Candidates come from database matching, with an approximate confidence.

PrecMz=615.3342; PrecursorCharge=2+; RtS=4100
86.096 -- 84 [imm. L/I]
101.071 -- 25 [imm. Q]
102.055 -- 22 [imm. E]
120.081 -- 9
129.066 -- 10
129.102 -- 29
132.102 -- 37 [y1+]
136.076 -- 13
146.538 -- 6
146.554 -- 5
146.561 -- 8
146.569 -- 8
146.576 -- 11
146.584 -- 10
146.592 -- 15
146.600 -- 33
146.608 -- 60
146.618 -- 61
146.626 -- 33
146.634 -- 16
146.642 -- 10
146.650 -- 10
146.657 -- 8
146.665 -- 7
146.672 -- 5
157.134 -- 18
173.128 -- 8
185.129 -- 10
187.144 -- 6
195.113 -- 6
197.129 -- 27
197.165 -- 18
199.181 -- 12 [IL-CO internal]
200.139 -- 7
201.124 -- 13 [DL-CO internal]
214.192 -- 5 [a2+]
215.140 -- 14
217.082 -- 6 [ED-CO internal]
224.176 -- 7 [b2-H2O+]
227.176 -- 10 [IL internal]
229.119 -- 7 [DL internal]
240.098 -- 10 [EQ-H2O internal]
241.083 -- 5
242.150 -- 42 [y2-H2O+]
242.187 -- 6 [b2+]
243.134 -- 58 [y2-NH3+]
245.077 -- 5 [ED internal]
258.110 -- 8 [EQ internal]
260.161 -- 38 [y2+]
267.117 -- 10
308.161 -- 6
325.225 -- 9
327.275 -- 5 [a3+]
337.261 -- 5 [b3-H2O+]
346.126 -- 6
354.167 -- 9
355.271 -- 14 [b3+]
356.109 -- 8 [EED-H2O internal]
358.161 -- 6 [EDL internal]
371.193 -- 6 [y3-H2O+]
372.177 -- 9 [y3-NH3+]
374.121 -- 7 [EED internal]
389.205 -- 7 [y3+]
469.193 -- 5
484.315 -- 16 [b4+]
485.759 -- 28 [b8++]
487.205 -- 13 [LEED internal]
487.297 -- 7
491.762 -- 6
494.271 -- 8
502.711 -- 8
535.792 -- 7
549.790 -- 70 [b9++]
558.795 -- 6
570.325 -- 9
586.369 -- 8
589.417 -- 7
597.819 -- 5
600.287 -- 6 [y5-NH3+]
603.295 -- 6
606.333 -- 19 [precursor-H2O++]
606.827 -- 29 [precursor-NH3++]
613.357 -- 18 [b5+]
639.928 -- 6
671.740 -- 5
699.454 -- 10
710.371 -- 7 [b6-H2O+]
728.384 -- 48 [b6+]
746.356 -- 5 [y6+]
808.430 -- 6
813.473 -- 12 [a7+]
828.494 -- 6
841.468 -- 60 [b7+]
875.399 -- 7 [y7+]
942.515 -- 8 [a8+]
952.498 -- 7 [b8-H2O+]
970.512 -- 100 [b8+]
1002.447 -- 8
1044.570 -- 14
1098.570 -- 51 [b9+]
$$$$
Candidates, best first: {"KILEEDLEQI": 0.99}
Matched intensity: 59%
Backbone bonds with an ion: 8 of 9
Organism: Homo sapiens
Looks chimeric with: ALSEELVQLRA (2+, m/z 614.85): 185.129: b2+; 487.297: y4+; 586.369: y5+; 699.454: y6+; 828.494: y7+; 1044.570: y9+

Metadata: The sample is from Homo sapiens. Experimental condition: run type: fraction series; strain: SK-N-MC expressing HLA-A*02:01; material: cells; health: Ewing sarcoma; treatment: interferon gamma; dose: 100 IU/mL; time: 24 h; extract: HLA class I peptides (bb7.2 immunoprecipitation); fraction: 2. The experiment did not involve protease digestion of the sample. Fragment spectra were generated by HCD and measured on Orbitrap Fusion.